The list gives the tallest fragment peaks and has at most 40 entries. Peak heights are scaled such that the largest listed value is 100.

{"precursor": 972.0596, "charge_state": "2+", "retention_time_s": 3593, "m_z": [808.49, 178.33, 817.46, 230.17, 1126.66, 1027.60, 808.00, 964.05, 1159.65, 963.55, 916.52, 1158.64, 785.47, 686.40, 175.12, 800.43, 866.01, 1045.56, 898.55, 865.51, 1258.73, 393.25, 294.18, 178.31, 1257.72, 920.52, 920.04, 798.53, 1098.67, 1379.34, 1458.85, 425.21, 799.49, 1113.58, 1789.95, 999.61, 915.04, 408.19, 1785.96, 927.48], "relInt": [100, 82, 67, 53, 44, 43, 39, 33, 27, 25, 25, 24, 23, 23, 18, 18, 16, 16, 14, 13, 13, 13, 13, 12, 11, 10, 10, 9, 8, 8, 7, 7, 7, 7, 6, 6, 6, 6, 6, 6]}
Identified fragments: [(175.12, "y1"), (230.17, "whole tag"), (294.18, "int(VPP)"), (393.25, "int(VPPV)"), (408.19, "y3-NH3"), (425.21, "y3"), (686.40, "b4"), (785.47, "b5"), (800.43, "y7-NH3"), (808.00, "y12++"), (817.46, "y7"), (865.51, "y13++"), (866.01, "y13++ M+1"), (898.55, "b6"), (915.04, "y14++"), (916.52, "y8"), (963.55, "prec-NH3++"), (964.05, "prec-NH3++ M+1"), (999.61, "a7"), (1027.60, "b7"), (1045.56, "y9"), (1098.67, "a8"), (1126.66, "b8"), (1158.64, "y10"), (1159.65, "y10 M+1"), (1257.72, "y11"), (1258.73, "y11 M+1")]
Putative peptide: NVDK[TMT6plex]VLEVPPVVYSR - 0.99
Explained intensity: 69%
Bonds covered: 10 of 14
Protein match: Cytosolic acyl coenzyme A thioester hydrolase (ACOT7, O00154)
Species: Homo sapiens
Observed mass: 1942.105 Da

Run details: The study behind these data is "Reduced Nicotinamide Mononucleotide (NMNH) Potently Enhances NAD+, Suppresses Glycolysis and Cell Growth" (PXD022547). Sampled organism(s): Homo sapiens. Conditions of this sample: material: cultured cells. Proteins were proteolysed with trypsin. MS instrument: Orbitrap Fusion Lumos | fragmentation: HCD.